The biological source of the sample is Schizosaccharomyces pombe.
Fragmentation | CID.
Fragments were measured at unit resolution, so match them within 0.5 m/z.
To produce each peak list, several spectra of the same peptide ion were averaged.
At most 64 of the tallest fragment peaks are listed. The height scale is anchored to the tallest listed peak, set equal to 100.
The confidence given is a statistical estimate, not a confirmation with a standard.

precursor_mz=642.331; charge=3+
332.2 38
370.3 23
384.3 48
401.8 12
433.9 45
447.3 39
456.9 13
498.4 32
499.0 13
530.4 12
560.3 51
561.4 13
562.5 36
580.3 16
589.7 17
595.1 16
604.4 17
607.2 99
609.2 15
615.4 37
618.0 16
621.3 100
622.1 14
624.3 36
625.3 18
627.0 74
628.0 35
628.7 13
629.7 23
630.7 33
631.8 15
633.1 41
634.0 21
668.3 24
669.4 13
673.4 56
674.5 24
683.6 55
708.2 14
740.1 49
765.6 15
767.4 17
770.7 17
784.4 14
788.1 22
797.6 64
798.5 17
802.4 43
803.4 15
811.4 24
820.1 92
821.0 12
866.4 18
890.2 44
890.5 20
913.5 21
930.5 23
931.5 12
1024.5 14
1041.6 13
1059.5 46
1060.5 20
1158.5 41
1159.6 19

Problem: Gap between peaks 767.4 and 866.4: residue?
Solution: Measured gap 99.0 versus residue mass 99.1: a match to valine (V).

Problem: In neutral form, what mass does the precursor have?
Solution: 1923.971 Da, from (m/z − 1.00728) × 3.

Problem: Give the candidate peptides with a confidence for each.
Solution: TGKPM(+15.99)HVVEQELLDGQK 99%

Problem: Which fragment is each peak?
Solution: 332.2 [y3]; 447.3 [y4]; 560.3 [y5]; 673.4 [y6]; 802.4 [y7]; 401.8 [y7++]; 930.5 [y8]; 1059.5 [y9]; 530.4 [y9++]; 1158.5 [y10]; 580.3 [y10++]; 820.1 [y14++]; 668.3 [b6]; 767.4 [b7]; 866.4 [b8]; 433.9 [b8++]; 498.4 [b9++]; 562.5 [b10++]; 627.0 [b11++]; 683.6 [b12++]; 740.1 [b13++]; 797.6 [b14++]; 890.2 [b16++]; 784.4 [y7-H2O]; 913.5 [y8-NH3]; 456.9 [y8-H2O++]; 618.0 [b11-H2O++]; 384.3 [b4 or b7++]; 561.4 [y5 isotope]; 669.4 [b6 isotope]; 674.5 [y6 isotope]; 803.4 [y7 isotope]; 931.5 [y8 isotope]; 1060.5 [y9 isotope]; 1159.6 [y10 isotope]